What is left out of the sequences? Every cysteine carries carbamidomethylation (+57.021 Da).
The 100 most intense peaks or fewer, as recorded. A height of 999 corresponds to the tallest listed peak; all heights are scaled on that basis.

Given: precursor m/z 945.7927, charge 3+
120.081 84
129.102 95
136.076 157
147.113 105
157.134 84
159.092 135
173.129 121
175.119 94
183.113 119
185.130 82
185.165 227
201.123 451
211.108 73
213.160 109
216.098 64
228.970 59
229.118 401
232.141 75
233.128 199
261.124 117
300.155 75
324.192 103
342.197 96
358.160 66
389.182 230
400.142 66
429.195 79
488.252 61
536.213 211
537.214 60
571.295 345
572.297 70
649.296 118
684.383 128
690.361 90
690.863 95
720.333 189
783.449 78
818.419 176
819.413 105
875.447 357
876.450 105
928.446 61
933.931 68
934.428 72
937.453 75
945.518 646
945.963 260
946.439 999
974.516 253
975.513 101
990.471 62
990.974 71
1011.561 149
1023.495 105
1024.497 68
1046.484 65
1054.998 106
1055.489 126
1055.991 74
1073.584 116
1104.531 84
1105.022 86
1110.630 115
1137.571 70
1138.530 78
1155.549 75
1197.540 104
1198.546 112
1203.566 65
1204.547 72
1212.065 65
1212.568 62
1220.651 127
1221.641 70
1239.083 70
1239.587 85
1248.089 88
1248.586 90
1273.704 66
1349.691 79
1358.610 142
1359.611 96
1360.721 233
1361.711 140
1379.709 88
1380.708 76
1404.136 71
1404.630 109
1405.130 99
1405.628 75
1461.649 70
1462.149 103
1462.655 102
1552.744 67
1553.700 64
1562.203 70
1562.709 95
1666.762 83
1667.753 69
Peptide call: EVIANTVELTVNGHGYDGFVALGGCDK
Match probability: 99%
PTMs: only the fixed ones
Intensity explained: 29%
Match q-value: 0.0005
Order taken from the database: E1-V2, N5-T6, T10-V11, N12-H14, G15-Y16, G18-V20, G23-D26
Peak annotations:
120.081  imm F
129.102  y1-H2O
136.076  imm Y
147.113  y1
201.123  a2
211.108  b2-H2O
229.118  b2
324.192  b3-H2O
342.197  b3
536.213  y5
537.214  y5 isotope
649.296  y6
720.333  y7
933.931  y18 2+
934.428  y18 2+ isotope
990.471  y19 2+
990.974  y19 2+ isotope
1023.495  y10
1024.497  y10 isotope
1046.484  y20-NH3 2+
1054.998  y20 2+
1104.531  y21 2+
1138.530  y11
1203.566  y23-NH3 2+
1212.065  y23 2+
1212.568  y23 2+ isotope
1239.083  y24-NH3 2+
1239.587  y24-NH3 2+ isotope
1358.610  y13
1359.611  y13 isotope
1666.762  y16
1667.753  y16 isotope

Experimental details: Conditions of this sample: organism: Metallosphaera javensis and Candidatus Micrarchaeota ARM-1; material: whole cells; treatment: co-culture with symbiont ARM-1. Digestion was done with trypsin. Instrument: Orbitrap Exploris 480, HCD.